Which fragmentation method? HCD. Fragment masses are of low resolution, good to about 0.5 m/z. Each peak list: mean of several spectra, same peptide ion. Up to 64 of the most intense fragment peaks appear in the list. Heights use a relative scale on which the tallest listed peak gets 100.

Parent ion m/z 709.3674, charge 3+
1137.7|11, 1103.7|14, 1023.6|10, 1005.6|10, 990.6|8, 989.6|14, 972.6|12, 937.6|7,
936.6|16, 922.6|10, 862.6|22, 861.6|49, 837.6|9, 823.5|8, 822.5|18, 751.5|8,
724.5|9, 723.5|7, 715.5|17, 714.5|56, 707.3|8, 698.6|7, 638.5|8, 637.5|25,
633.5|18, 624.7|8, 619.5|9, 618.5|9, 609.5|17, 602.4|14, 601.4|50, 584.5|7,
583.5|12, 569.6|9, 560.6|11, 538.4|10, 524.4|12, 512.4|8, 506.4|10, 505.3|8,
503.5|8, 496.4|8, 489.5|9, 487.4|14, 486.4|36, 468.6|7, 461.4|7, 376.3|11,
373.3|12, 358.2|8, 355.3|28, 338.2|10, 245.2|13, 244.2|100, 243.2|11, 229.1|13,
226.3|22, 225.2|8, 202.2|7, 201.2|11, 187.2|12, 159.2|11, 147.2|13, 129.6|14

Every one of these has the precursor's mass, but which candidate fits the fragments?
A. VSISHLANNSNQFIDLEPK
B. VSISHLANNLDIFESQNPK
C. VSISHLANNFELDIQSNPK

Which one? A, VSISHLANNSNQFIDLEPK.

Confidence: 99%
What each peak is:
147.2 y1
244.2 y2
373.3 y3
486.4 y4
601.4 y5
714.5 y6
861.6 y7
989.6 y8
1103.7 y9
187.2 b2
524.4 b5
637.5 b6
822.5 b8
936.6 b9
1023.6 b10
512.4 b10++
1137.7 b11
569.6 b11++
633.5 b12++
707.3 b13++
226.3 y2-H2O
972.6 y8-NH3
506.4 b5-H2O
619.5 b6-H2O
503.5 b10-H2O++
560.6 b11-H2O++
159.2 a2
496.4 a5
609.5 a6
487.4 y4 isotope
602.4 y5 isotope
638.5 b6 isotope
715.5 y6 isotope
823.5 b8 isotope
862.6 y7 isotope
937.6 b9 isotope